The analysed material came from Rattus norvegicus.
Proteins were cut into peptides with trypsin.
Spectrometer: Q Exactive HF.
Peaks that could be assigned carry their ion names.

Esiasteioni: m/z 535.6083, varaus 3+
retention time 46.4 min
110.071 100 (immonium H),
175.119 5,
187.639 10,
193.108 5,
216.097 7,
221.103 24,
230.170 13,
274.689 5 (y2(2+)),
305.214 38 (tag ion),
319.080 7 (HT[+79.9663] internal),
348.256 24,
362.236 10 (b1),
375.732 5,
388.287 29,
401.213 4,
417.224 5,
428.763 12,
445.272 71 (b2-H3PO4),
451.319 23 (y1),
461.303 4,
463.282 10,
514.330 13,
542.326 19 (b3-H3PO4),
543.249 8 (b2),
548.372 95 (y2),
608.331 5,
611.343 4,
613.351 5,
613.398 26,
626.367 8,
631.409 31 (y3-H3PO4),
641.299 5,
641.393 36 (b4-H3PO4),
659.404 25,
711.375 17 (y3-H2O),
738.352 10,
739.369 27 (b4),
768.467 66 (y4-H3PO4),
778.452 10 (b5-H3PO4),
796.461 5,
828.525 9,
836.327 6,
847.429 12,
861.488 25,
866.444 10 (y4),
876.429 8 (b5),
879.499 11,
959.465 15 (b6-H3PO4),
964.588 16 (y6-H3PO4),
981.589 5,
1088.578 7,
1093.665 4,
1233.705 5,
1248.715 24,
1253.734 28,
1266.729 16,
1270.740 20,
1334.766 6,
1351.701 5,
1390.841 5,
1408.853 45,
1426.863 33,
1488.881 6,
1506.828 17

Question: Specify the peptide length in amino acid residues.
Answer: 8 residues.

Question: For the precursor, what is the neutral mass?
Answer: Taking the proton mass 1.00728 off the m/z and then multiplying by 3 gives 1603.803 Da.

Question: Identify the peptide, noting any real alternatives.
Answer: [+304.2071]-GT[+79.9663]PVHT[+79.9663]PK[+304.2071] 0.99

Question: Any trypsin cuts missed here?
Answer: None were missed.

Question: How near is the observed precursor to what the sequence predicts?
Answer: Error +0.6 ppm vs. calculated m/z 535.6080.

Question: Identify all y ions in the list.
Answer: y1, y2 and y4.

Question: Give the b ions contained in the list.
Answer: b1, b2, b4 and b5.